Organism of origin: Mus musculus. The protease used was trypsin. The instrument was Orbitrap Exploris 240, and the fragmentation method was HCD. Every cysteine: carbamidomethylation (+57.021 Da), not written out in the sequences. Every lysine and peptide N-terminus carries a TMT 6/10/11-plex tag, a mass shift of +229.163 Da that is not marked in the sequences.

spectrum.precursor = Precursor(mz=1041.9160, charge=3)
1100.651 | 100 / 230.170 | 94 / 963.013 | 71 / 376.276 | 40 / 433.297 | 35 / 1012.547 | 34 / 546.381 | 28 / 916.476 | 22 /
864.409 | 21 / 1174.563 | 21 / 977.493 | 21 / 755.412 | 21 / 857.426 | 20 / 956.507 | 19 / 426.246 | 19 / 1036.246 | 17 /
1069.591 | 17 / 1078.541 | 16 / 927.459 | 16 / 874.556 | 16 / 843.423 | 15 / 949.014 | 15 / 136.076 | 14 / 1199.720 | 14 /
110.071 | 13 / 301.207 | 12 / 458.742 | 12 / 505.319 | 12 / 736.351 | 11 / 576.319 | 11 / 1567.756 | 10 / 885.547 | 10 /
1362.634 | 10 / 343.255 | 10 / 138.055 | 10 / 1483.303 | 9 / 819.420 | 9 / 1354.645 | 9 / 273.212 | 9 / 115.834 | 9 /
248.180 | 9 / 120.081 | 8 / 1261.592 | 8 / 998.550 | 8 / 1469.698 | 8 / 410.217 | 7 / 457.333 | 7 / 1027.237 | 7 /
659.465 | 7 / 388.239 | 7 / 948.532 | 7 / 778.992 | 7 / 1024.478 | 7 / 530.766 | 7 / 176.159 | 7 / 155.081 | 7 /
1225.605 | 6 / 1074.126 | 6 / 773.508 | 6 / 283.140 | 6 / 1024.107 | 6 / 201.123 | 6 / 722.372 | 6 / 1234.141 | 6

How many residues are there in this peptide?
22 residues long.

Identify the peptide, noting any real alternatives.
ASSTCQLTFENVKVPETNILGK 99%

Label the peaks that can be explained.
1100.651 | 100 [y(8)] / 230.170 | 94 [cleaved tag] / 963.013 | 71 [b(13)^2+] / 376.276 | 40 [y(1)] / 433.297 | 35 [y(2)] / 1012.547 | 34 [b(14)^2+] / 546.381 | 28 [y(3)] / 916.476 | 22 [?] /
864.409 | 21 [b(6)] / 1174.563 | 21 [?] / 977.493 | 21 [b(7)] / 755.412 | 21 [?] / 857.426 | 20 [?] / 956.507 | 19 [?] / 426.246 | 19 [?] / 1036.246 | 17 [precursor-17^3+] /
1069.591 | 17 [?] / 1078.541 | 16 [b(8)] / 927.459 | 16 [?] / 874.556 | 16 [y(6)] / 843.423 | 15 [?] / 949.014 | 15 [?] / 136.076 | 14 [?] / 1199.720 | 14 [y(9)] /
110.071 | 13 [?] / 301.207 | 12 [b(1)] / 458.742 | 12 [?] / 505.319 | 12 [?] / 736.351 | 11 [b(5)] / 576.319 | 11 [b(4)] / 1567.756 | 10 [b(12)] / 885.547 | 10 [y(12)^2+] /
1362.634 | 10 [?] / 343.255 | 10 [?] / 138.055 | 10 [?] / 1483.303 | 9 [?] / 819.420 | 9 [?] / 1354.645 | 9 [b(10)] / 273.212 | 9 [a(1)] / 115.834 | 9 [?] /
248.180 | 9 [?] / 120.081 | 8 [F immonium] / 1261.592 | 8 [?] / 998.550 | 8 [?] / 1469.698 | 8 [?] / 410.217 | 7 [?] / 457.333 | 7 [int(VK)] / 1027.237 | 7 [?] /
659.465 | 7 [y(4)] / 388.239 | 7 [b(2)] / 948.532 | 7 [?] / 778.992 | 7 [y(10)^2+] / 1024.478 | 7 [?] / 530.766 | 7 [?] / 176.159 | 7 [?] / 155.081 | 7 [?] /
1225.605 | 6 [b(9)] / 1074.126 | 6 [y(15)^2+] / 773.508 | 6 [y(5)] / 283.140 | 6 [?] / 1024.107 | 6 [?] / 201.123 | 6 [?] / 722.372 | 6 [?] / 1234.141 | 6 [?]

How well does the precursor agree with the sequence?
Calculated m/z 1041.9158 implies an error of +0.2 ppm.

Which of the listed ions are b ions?
b1, b2, b4, b5, b6, b7, b8, b9, b10, b12, b13 and b14.